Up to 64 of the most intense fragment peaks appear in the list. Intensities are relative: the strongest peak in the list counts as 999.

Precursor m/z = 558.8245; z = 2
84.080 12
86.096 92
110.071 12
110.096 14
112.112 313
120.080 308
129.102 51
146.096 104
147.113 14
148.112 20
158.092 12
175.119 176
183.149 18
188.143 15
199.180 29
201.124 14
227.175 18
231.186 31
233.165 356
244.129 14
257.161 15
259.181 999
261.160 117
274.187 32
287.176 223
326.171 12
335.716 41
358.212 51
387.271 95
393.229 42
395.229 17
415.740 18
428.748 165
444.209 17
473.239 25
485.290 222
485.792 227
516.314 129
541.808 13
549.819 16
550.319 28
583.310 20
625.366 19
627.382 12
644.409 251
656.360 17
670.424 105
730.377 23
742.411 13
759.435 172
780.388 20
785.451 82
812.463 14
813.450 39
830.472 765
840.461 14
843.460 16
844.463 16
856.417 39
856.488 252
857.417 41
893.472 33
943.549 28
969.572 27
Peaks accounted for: nothing assigned
Putative peptide: unidentified
Observed mass: 1115.634 Da

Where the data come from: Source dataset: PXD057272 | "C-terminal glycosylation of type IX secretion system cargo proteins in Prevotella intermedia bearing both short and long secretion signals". Sample species: Prevotella intermedia ATCC 25611 = DSM 20706. Sample conditions: strain: ATCC 25611; medium: brain-heart infusion and tryptic soy broth with hemin, vitamin K and cysteine; time: 24 h growth. Proteins were cut into peptides with trypsin. MS used: Orbitrap Fusion Lumos.